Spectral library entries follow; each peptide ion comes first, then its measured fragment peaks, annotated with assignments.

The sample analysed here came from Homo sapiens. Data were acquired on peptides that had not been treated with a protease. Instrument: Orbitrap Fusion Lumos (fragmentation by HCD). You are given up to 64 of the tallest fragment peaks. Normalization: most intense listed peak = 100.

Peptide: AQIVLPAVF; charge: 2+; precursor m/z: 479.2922
120.0808; 67 [F immonium]
123.1169; 30
129.1022; 9
143.0941; 9
166.0862; 100 [y1]
169.0971; 19
173.1284; 8
183.0764; 8 [b2-NH3]
184.1333; 15
185.1651; 6
200.1029; 42 [b2]
202.1074; 53
213.1598; 11
234.1778; 9
265.1538; 17 [y2]
268.1658; 26 [int. PAV]
282.1810; 8 [int. LPA]
284.1850; 22
284.6832; 42
313.1869; 60 [b3]
326.2437; 7 [int. IVL]
334.7275; 39
339.2031; 9
341.2184; 7 [int. QIV]
368.1928; 9
378.9098; 7
381.2505; 11 [int. VLPA]
384.2597; 8 [a4]
384.7354; 27
412.2512; 41 [b4]
412.6072; 20
412.9426; 8
419.9906; 12
423.2085; 9
425.7753; 7
426.2708; 20
433.2449; 15 [y4]
438.0003; 16
438.2720; 9
445.6115; 8
454.3019; 8 [int. QIVL]
456.0159; 7
467.2612; 14
469.7859; 8
481.2780; 12
485.2858; 32
496.8340; 89
497.3426; 11 [a5]
525.3397; 49 [b5]
526.3339; 9
526.8268; 7
552.3499; 7
567.3635; 6
576.3680; 13
580.3450; 35
585.3746; 25
597.8911; 6
622.3925; 6 [b6]
626.3786; 7
626.8802; 7
628.4150; 6
665.4341; 7 [a7]
685.3901; 21
693.4279; 21 [b7]
Probability correct: 0.99

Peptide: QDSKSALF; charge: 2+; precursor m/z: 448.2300
110.0714; 4
120.0809; 74 [F immonium]
123.1169; 5
129.1024; 19
130.0865; 4
131.0704; 4
136.0758; 9
157.1334; 4
166.0863; 100 [y1]
177.1023; 4
181.0608; 6
187.1441; 6
198.0876; 5
202.1075; 6
213.1234; 14
216.1344; 6 [int. SK]
223.1077; 8
226.0826; 6 [b2-H2O]
227.0666; 4 [b2-NH3]
244.0929; 4 [b2]
244.6473; 6
255.6188; 4
279.1703; 12 [y2]
293.1736; 6
300.1431; 4 [b6-H2O 2+]
310.1761; 5
313.1140; 4 [b3-H2O]
333.6820; 8
342.6874; 62
347.6805; 4
356.6850; 8 [b7-H2O 2+]
362.0259; 7
391.2345; 10
400.2540; 4 [int. KSAL]
406.7493; 10
416.2233; 5
424.1815; 6
439.2244; 27 [precursor-H2O 2+]
441.2102; 5 [b4-H2O]
442.1918; 4 [b4-NH3]
459.2929; 4
487.2882; 6
488.2873; 19
492.2205; 7
493.2033; 10
504.2816; 4
511.2148; 9
529.2252; 9 [b5-NH3]
572.2621; 5
581.2628; 5
582.2513; 21
585.3377; 9
597.2895; 4
599.2784; 12 [b6-H2O]
600.2625; 29 [b6-NH3]
602.3123; 4
617.2890; 5 [b6]
652.3679; 6 [y6]
667.3447; 5
685.3478; 13
695.3360; 7
712.3631; 11 [b7-H2O]
713.3491; 12 [b7-NH3]
767.3934; 4 [y7]
Probability correct: 0.99

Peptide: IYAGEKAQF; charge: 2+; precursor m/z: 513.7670
110.0715; 4
120.0809; 15 [F immonium]
127.0867; 4
129.1023; 27
136.0758; 65 [Y immonium]
147.0442; 4
155.0818; 3
166.0533; 3
166.0863; 13 [y1]
182.0814; 4
186.1238; 3
200.1030; 2 [int. AQ]
207.1130; 7 [int. YA-CO]
229.1548; 3
235.1077; 5 [int. YA]
240.1344; 6
249.1597; 100 [a2]
258.1083; 3 [int. AGE]
276.1340; 3 [y2-H2O]
277.1189; 3 [y2-NH3]
277.1546; 35 [b2]
315.1659; 4 [int. GEK]
342.0952; 4
348.1920; 3 [b3]
368.1938; 4
376.6917; 3
386.2032; 18 [int. AGEK]
395.0390; 3
412.7223; 21
417.2172; 3
421.1713; 4 [int. YAGE]
435.6262; 3
439.2298; 9
442.1184; 3
446.7417; 5
451.1292; 3
457.2413; 22 [int. EKAQ]
459.6364; 4
469.2647; 14
474.2671; 4
478.7404; 4
493.2769; 13 [y4]
494.2244; 3
505.2629; 3
549.2658; 3
567.2885; 3
585.2996; 30
620.3036; 7
621.8493; 5
622.3205; 5 [y5]
662.3113; 4 [y6-NH3]
679.3414; 30 [y6]
732.3670; 5 [y7-H2O]
733.3438; 8
748.3633; 9
750.3784; 97 [y7]
752.3741; 3
761.3936; 3
815.5362; 5
861.4451; 6 [b8]
871.4907; 5
873.4602; 8
896.4165; 4 [y8-NH3]
913.4417; 37 [y8]
Probability correct: 0.99